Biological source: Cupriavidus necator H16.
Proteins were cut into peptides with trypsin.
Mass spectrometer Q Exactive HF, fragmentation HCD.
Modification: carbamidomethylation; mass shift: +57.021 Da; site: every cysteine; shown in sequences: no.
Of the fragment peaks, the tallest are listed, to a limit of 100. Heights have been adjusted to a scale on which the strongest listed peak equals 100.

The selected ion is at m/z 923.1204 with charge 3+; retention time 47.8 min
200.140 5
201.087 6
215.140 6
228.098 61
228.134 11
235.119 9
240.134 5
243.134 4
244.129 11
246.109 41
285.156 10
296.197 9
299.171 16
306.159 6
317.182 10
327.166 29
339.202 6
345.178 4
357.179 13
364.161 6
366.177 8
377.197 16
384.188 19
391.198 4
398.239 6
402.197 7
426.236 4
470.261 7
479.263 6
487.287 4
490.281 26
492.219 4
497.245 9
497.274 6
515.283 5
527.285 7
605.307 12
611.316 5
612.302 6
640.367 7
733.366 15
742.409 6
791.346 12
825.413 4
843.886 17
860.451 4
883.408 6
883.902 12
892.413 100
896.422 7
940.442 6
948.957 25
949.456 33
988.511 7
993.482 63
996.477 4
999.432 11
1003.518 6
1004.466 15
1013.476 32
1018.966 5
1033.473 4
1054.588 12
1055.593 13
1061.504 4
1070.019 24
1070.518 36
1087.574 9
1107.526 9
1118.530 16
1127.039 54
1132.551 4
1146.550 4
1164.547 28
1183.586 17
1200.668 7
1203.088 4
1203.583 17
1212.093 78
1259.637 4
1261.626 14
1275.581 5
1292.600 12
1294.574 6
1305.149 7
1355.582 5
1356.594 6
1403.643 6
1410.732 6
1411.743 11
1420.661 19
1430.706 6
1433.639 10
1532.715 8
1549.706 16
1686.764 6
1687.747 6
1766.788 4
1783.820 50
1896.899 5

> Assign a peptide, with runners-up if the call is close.
SASVGLNIELPHEQQGNPYQDIAMR, confident, 99%

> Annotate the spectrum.
* 306.159 = y2
* 377.197 = y3
* 490.281 = y4
* 605.307 = y5
* 733.366 = y6
* 896.422 = y7
* 993.482 = y8
* 497.245 = y8^2+
* 1107.526 = y9
* 1164.547 = y10
* 1292.600 = y11
* 1420.661 = y12
* 1549.706 = y13
* 1686.764 = y14
* 843.886 = y14^2+
* 1783.820 = y15
* 892.413 = y15^2+
* 1896.899 = y16
* 948.957 = y16^2+
* 1013.476 = y17^2+
* 1070.019 = y18^2+
* 1127.039 = y19^2+
* 1183.586 = y20^2+
* 1212.093 = y21^2+
* 1261.626 = y22^2+
* 1305.149 = y23^2+
* 246.109 = b3
* 345.178 = b4
* 402.197 = b5
* 515.283 = b6
* 742.409 = b8
* 1275.581 = y11-17
* 1403.643 = y12-17
* 1766.788 = y15-17
* 883.408 = y15-18^2+
* 883.902 = y15-17^2+
* 940.442 = y16-17^2+
* 1004.466 = y17-18^2+
* 1061.504 = y18-17^2+
* 1118.530 = y19-17^2+
* 1203.088 = y21-18^2+
* 1203.583 = y21-17^2+
* 228.098 = b3-18
* 327.166 = b4-18
* 384.188 = b5-18
* 497.274 = b6-18
* 611.316 = b7-18
* 612.302 = b7-17
* 317.182 = a4
* 487.287 = a6
* 200.140 = LN-28 internal
* 215.140 = IE-28 internal
* 228.134 = LN internal
* 235.119 = PH internal
* 243.134 = IE internal
* 244.129 = SVG internal
* 285.156 = GLN internal
* 357.179 = NIE internal
* 364.161 = PHE internal
* 398.239 = GLNI internal
* 470.261 = LNIE internal
* 492.219 = PHEQ internal
* 949.456 = y16^2+ iso1
* 1070.518 = y18^2+ iso1